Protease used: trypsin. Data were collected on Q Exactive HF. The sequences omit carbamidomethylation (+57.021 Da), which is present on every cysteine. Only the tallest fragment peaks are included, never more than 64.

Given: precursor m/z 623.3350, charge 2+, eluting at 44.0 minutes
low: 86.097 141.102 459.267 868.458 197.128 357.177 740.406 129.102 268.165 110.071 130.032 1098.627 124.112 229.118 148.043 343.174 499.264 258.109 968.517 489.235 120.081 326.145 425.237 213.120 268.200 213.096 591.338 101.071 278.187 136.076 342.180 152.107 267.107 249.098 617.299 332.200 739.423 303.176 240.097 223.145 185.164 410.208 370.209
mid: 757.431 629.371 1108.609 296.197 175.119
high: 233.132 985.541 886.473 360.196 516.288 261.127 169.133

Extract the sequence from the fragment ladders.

Given a precursor m/z of 623.3350 and a charge of 2+, the neutral mass equals 1244.655 Da.

y series, C-terminal end first, starting from the mass of water plus a proton (19.018):
y1 175.119: +156.101 = R
y2 303.176: +128.057 = Q
y? 459.267: +156.091 = a gap consistent with R, or G + V
y? 516.288: +57.021 = G
y? 629.371: +113.083 = L/I
y? 757.431: +128.060 = Q
y? 985.541: +228.110 = a gap consistent with D + L/I, or E + V, or M + P
y? 1098.627: +113.086 = L/I
From the last y ion up to MH+: 147.04 = M(+15.99)

b-ion series, N-terminus onward, starting at 1.007 (a proton):
b2 261.127: +260.120 = a gap consistent with L/I + M(+15.99), or P + Y
b3 360.196: +99.069 = V
b4 489.235: +129.039 = E
b5 617.299: +128.064 = Q
b? 886.473: +269.174 = a gap consistent with L/I + R
Going from the last b ion to the whole peptide (MH+ minus water): 341.18 = a gap, not read here

Between the cleavages of b 886.473 and y 459.267, by the precursor mass: 99.07 = V
Between the cleavages of b 886.473 and y 303.176, by the precursor mass: 57.02 = G

The match is M(+15.99)IVEQIGVGQR (calculated mass 1244.655 Da). The steps do not tell L from I, so the letters chosen there are not shown by the ladders.

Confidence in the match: 99%
Peak annotations: 233.132 is a2; 985.541 is y9; 886.473 is b8; 360.196 is b3; 516.288 is y5; 261.127 is b2; 757.431 is y7; 629.371 is y6; 296.197 is b3-CH4SO; 175.119 is y1; 86.097 is immonium L/I; 459.267 is y4; 868.458 is b8-H2O; 197.128 is b2-CH4SO; 357.177 is internal VEQ; 740.406 is y7-NH3; 1098.627 is y10; 229.118 is internal VE; 343.174 is y3-NH3; 499.264 is y5-NH3; 258.109 is internal EQ; 968.517 is y9-NH3; 489.235 is b4; 425.237 is b4-CH4SO; 591.338 is p-CH4SO²⁺; 101.071 is immonium Q; 342.180 is b3-H2O; 617.299 is b5; 332.200 is a3; 303.176 is y2; 240.097 is internal EQ-H2O